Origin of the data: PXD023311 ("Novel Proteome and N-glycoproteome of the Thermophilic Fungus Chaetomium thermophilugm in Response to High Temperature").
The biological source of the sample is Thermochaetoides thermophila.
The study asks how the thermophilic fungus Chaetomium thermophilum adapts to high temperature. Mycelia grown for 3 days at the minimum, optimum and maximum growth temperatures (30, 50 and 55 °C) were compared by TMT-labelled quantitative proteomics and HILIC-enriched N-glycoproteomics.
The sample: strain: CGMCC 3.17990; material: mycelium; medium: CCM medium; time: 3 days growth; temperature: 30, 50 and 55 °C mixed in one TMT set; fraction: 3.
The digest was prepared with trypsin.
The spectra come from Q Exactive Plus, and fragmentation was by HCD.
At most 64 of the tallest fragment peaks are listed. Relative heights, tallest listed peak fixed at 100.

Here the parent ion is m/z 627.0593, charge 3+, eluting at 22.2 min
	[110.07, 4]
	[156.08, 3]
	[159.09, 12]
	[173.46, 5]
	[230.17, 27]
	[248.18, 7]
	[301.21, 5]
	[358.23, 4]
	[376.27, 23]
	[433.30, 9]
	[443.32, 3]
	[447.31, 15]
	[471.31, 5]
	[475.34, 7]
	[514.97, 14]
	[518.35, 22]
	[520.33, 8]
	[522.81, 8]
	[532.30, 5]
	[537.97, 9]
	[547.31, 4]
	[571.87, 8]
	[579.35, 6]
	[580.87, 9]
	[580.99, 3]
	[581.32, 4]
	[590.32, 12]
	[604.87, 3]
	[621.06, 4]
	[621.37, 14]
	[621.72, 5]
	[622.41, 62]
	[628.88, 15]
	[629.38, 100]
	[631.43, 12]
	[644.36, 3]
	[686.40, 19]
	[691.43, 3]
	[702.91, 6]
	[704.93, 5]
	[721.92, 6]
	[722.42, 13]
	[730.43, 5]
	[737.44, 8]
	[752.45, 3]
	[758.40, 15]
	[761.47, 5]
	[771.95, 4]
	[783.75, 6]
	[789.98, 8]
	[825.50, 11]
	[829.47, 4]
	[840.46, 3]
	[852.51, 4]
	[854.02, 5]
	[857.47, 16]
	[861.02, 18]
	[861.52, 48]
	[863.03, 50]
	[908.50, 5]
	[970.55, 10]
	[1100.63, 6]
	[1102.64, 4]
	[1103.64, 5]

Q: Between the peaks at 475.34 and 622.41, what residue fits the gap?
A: gap=147.07; residue=phenylalanine (F); residue mass=147.07

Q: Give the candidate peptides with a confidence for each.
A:
1. (+229.16)-AGISLNK(+229.16)N(+0.98)FVK(+229.16) (confident, 99%)

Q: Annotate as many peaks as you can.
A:
whole tag 230.17
b1 301.21
b2 358.23
y1 376.27
a3 443.32
b3 471.31
y2 475.34
b7 2+ 571.87
y6 2+ 604.87
prec-H2O 3+ 621.06
y3 622.41
b8 2+ 629.38
b9 2+ 702.91
y8 2+ 704.93
y4 737.44
b10 2+ 752.45
y9 2+ 761.47
y10 2+ 789.98

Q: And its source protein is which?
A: Glyceraldehyde-3-phosphate dehydrogenase (CTHT_0004880, G0RXZ8, Chaetomium thermophilum), residues 298 to 308.

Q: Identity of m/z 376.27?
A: m/z 376.27, ion y1, the last residue (K), charge 1+.